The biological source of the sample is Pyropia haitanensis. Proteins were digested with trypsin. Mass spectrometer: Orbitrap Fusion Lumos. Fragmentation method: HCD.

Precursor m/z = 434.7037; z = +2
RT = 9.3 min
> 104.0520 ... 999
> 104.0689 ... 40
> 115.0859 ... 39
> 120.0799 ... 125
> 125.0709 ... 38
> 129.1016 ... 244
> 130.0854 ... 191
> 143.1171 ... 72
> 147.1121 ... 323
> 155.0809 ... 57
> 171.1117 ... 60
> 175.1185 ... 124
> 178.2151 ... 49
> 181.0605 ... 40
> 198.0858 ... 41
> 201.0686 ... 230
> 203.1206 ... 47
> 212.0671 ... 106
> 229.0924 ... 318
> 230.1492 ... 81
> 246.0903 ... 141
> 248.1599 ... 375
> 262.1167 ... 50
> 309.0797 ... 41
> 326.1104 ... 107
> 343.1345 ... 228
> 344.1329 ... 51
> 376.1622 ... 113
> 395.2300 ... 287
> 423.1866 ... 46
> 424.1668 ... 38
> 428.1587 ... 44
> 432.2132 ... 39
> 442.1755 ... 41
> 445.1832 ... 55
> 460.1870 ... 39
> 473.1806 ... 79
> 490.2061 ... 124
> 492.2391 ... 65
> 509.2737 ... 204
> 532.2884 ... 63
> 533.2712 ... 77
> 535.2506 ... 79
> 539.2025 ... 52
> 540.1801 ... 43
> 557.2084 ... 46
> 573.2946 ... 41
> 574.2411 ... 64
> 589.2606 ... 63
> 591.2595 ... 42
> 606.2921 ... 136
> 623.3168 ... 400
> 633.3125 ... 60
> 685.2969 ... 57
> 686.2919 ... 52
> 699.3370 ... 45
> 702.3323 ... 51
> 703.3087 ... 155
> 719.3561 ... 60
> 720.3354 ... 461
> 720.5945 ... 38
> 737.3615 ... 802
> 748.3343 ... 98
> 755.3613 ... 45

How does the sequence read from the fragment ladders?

The precursor at m/z 434.7037 with charge 2+ has a neutral mass of 867.393 Da.

y series from the C-terminal end, starting value H2O + H+ (19.018):
y1 147.1121: +128.0943 = K
y2 248.1599: +101.0478 = T
y3 395.2300: +147.0701 = F
y4 509.2737: +114.0437 = N
y5 623.3168: +114.0431 = N
y6 737.3615: +114.0447 = N
Subtracting the last y ion from MH+: 131.04 = M

Assigned peptide MNNNFTK, theoretical mass 867.391 Da.

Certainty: 99%
What each peak is:
  104.0520 immonium M
  120.0799 immonium F
  129.1016 y1-H2O
  130.0854 y1-NH3
  147.1121 y1
  229.0924 int. NN
  230.1492 y2-H2O
  246.0903 b2
  248.1599 y2
  343.1345 int. NNN
  376.1622 int. NNF
  395.2300 y3
  490.2061 int. NNNF
  492.2391 y4-NH3
  509.2737 y4
  606.2921 y5-NH3
  623.3168 y5
  719.3561 y6-H2O
  720.3354 y6-NH3
  737.3615 y6